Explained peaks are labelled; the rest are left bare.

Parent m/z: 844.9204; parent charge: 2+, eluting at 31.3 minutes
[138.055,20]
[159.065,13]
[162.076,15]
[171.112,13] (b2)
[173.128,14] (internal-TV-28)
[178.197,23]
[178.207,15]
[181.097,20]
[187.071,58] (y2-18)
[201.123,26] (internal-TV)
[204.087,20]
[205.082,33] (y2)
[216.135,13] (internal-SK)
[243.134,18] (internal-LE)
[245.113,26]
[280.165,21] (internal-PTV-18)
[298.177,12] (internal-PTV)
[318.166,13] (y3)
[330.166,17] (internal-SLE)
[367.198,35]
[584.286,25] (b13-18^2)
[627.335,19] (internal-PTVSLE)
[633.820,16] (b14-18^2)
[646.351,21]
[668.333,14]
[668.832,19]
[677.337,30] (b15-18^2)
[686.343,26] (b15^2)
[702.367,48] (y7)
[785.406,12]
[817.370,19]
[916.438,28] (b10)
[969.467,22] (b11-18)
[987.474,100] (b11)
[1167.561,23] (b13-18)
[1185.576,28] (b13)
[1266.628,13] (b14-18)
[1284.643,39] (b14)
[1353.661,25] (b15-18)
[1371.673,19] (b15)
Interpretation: AVSKGEGTADAPTVSLEG
Confidence: 0.90
Also possible: none
PTMs: none
Monoisotopic mass: 1687.8265 Da
Species: Physcomitrium patens
Neutral mass: 1687.826 Da
Order not fixed by the main ion series: A1-V2, S3-D10, P12-T13, E17-G18

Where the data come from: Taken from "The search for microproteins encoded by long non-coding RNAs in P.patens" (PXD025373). The sample material stems from Physcomitrium patens. Recorded for this sample: material: gametophore; extract: endogenous peptides. Enzyme field: none; sample not digested. The spectra come from Q Exactive HF, and fragmentation was by HCD.